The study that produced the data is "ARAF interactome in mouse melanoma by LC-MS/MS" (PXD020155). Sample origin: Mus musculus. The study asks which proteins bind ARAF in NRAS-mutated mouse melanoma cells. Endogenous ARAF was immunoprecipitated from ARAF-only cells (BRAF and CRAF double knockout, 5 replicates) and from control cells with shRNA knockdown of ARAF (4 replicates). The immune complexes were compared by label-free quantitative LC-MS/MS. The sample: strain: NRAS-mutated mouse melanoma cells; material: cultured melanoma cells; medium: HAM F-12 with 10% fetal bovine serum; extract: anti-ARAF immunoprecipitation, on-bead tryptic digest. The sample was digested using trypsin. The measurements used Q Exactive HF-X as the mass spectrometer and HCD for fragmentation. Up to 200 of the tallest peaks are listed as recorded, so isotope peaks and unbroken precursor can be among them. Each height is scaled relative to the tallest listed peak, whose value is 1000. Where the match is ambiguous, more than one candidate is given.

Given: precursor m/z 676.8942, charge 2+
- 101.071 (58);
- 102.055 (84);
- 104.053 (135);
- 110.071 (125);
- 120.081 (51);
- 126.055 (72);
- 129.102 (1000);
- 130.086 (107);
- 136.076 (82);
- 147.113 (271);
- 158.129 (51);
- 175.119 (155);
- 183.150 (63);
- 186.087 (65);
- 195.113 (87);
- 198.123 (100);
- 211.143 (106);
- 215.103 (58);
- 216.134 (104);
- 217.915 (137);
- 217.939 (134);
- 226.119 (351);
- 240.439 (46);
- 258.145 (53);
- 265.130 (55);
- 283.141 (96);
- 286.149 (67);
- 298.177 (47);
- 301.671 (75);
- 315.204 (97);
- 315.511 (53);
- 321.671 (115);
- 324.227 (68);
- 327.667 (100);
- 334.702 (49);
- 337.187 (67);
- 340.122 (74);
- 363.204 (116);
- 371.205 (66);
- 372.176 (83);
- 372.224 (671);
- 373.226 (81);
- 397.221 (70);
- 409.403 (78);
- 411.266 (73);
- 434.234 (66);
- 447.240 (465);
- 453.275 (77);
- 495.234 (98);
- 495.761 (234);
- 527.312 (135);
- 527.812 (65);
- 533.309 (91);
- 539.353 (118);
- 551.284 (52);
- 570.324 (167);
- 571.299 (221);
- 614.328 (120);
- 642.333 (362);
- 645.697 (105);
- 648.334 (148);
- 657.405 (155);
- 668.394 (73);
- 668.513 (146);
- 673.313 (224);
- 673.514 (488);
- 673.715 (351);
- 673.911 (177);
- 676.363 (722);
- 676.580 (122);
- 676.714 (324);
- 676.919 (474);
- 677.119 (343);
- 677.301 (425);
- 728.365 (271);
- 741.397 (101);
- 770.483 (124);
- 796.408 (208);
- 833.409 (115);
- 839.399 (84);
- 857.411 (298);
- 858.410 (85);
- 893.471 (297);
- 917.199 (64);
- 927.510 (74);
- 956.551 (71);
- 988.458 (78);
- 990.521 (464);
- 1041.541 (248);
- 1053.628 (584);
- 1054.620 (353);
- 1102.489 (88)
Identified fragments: y1-H2O = 129.10; y9 = 1053.63; y1 = 147.11; y6 = 657.41; y9^2+ = 527.31; y7 = 770.48; y1-NH3 = 130.09; b3-NH3 = 283.14; y8 = 956.55; b4 = 397.22; y9^2+ 13C = 527.81
Putative peptide: GNKPWISLPRGK
Match probability: 0.90
Modifications: none; Chemical formula: C62H101N19O15; Theoretical neutral mass: 1351.7725 Da; Mass error: +1.0 ppm; Explained intensity: 17%; Neutral mass: 1351.774 Da
Probably mixed in: KSPLIESTANMENNQPQK [z=3] - b2 = 216.13; y3 = 372.22; b5 = 539.35; y5 = 614.33; b6 = 668.39; y6 = 728.37; y7 = 857.41; b9 = 927.51; y8 = 988.46; y9 = 1102.49